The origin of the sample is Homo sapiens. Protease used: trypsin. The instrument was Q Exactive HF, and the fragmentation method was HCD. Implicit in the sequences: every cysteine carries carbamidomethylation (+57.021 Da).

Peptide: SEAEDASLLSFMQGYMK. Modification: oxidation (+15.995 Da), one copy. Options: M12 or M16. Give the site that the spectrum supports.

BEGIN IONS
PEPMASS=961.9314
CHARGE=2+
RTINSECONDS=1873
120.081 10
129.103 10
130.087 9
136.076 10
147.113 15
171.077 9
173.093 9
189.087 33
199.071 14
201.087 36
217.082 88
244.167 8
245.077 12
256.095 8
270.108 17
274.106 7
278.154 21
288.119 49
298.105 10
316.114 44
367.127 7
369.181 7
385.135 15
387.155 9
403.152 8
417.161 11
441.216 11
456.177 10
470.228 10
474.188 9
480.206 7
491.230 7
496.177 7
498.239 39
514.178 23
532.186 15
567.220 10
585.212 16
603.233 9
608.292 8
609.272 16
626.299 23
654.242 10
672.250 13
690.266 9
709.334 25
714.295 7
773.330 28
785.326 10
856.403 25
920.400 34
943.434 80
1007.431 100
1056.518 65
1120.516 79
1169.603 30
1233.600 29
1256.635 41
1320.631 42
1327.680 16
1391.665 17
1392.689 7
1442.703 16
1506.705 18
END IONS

The assignment to M12 agrees with y2 at 278.154, y4 at 498.239 and y5 at 626.299, while the assignment to M16 does not. SEAEDASLLSFM[+15.9949]QGYMK, modified at M12.

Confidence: 0.99
Marked peaks:
147.113: y1
278.154: y2
441.216: y3
498.239: y4
626.299: y5
773.330: y6
920.400: y7
1007.431: y8
1120.516: y9
1233.600: y10
1320.631: y11
1391.665: y12
1506.705: y13
217.082: b2
288.119: b3
417.161: b4
532.186: b5
129.103: y1-H2O
130.087: y1-NH3
609.272: y5-NH3
709.334: y6-CH4SO
856.403: y7-CH4SO
943.434: y8-CH4SO
1056.518: y9-CH4SO
1169.603: y10-CH4SO
608.292: y10-H2O++
1256.635: y11-CH4SO
1327.680: y12-CH4SO
1442.703: y13-CH4SO
199.071: b2-H2O
270.108: b3-H2O
514.178: b5-H2O
585.212: b6-H2O
672.250: b7-H2O
785.326: b8-H2O
189.087: a2
173.093: internal EA-CO
201.087: internal EA
245.077: internal ED
256.095: internal DAS-H2O
274.106: internal DAS
298.105: internal AED-H2O
316.114: internal AED
120.081: Imm-F
136.076: Imm-Y